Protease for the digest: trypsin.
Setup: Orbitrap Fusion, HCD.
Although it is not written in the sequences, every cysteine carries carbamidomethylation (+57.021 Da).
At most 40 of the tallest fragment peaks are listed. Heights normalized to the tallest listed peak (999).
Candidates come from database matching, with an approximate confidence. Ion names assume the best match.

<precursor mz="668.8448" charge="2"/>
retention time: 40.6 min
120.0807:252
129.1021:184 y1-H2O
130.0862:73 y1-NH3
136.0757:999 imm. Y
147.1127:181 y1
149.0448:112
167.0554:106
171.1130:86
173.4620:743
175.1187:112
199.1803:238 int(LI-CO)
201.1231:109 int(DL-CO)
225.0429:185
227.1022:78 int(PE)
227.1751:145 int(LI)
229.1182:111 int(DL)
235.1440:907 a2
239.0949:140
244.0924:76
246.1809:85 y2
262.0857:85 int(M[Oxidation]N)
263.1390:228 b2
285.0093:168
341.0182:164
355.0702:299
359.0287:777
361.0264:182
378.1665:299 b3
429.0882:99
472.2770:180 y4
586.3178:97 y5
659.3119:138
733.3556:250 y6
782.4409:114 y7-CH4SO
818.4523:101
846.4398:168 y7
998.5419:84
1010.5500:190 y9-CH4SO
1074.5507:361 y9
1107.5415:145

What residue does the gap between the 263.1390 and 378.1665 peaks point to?
Difference 115.0275, in line with aspartate (D) (residue mass 115.0269).

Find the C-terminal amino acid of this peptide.
Residue: lysine (K).

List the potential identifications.
YVDLIM[Oxidation]NPEVK, 99%

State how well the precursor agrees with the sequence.
Theory gives m/z 668.8445; the error is then +0.5 ppm.

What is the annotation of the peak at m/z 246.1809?
That's y2 at m/z 246.1809, in other words the last 2 residues (VK), charge 1+.